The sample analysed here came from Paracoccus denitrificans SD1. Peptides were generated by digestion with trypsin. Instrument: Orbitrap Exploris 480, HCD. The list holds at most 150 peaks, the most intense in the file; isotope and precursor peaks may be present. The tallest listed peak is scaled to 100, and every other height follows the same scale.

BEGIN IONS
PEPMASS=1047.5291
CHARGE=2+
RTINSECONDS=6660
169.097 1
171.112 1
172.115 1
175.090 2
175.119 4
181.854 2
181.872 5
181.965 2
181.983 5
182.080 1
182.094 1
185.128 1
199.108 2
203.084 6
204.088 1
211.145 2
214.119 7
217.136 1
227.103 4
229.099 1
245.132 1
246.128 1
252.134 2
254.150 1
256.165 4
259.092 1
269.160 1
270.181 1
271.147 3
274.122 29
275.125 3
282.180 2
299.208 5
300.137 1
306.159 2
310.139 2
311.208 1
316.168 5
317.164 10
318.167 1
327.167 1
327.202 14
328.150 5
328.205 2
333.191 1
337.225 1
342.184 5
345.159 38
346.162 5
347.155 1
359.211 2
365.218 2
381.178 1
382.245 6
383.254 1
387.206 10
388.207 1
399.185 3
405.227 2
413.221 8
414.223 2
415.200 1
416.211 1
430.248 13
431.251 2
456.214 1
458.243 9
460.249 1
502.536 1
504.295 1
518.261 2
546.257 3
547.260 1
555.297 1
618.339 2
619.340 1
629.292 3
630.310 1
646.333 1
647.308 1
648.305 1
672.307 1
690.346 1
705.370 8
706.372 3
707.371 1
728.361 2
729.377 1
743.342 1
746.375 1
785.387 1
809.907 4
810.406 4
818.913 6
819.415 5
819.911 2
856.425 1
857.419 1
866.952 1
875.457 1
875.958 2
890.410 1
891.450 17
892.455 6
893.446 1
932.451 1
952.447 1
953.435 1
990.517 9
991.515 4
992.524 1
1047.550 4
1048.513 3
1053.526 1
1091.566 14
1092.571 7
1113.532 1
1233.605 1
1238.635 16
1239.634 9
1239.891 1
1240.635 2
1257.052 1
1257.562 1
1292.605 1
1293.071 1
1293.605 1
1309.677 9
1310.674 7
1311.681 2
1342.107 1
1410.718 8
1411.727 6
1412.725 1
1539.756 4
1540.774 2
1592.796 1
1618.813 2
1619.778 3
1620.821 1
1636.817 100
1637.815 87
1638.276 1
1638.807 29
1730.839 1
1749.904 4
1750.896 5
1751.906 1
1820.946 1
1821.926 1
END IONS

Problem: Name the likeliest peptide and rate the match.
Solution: MAAALPETAFTVWSNVVMR
Estimated probability: 99%
Next best: n/a

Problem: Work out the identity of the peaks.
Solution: a2 at 175.090, y1 at 175.119, AL internal at 185.128, PE-CO internal at 199.108, b2 at 203.084, b2 isotope at 204.088, LP internal at 211.145, NV internal at 214.119, PE internal at 227.103, a3 at 246.128, AAL internal at 256.165, b3 at 274.122, b3 isotope at 275.125, ALP internal at 282.180, y2 at 306.159, PET-H2O internal at 310.139, a4 at 317.164, a4 isotope at 318.167, AAAL internal at 327.202, PET internal at 328.150, AAAL internal isotope at 328.205, b4 at 345.159, b4 isotope at 346.162, PETA internal at 399.185, y3 at 405.227, a5 at 430.248, a5 isotope at 431.251, b5 at 458.243, y4 at 504.295, PETAF internal at 546.257, PETAF internal isotope at 547.260, b6 at 555.297, y5 at 618.339, y5 isotope at 619.340, y11-H2O^2+ at 646.333, PETAFT internal at 647.308, PETAFT internal isotope at 648.305, y6 at 705.370, y6 isotope at 706.372, y6 2nd isotope at 707.371, b8 at 785.387, y14-H2O^2+ at 809.907, y14-H2O^2+ isotope at 810.406, y14^2+ at 818.913, y14^2+ isotope at 819.415, y14^2+ 2nd isotope at 819.911, b9 at 856.425, y15^2+ at 875.457, y15^2+ isotope at 875.958, y7 at 891.450, y7 isotope at 892.455, y8 at 990.517, y8 isotope at 991.515, y8 2nd isotope at 992.524, y9 at 1091.566, y9 isotope at 1092.571, y10 at 1238.635, y10 isotope at 1239.634, y10 2nd isotope at 1240.635, y11 at 1309.677, y11 isotope at 1310.674, y11 2nd isotope at 1311.681, y12 at 1410.718, y12 isotope at 1411.727, y12 2nd isotope at 1412.725, y13 at 1539.756, y14-H2O at 1618.813, y14-NH3 at 1619.778, y14 at 1636.817, y14 isotope at 1637.815, y14 2nd isotope at 1638.807, y15 at 1749.904, y15 isotope at 1750.896, y15 2nd isotope at 1751.906, y16 at 1820.946

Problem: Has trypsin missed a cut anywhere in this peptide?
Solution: There are none.

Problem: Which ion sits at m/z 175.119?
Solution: Assignment for m/z 175.119: y1, i.e. the last residue (R), charge 1+.

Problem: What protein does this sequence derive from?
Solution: Alcohol dehydrogenase, zinc-binding domain protein (Pden_2269, A1B4B7), residues 116 to 134.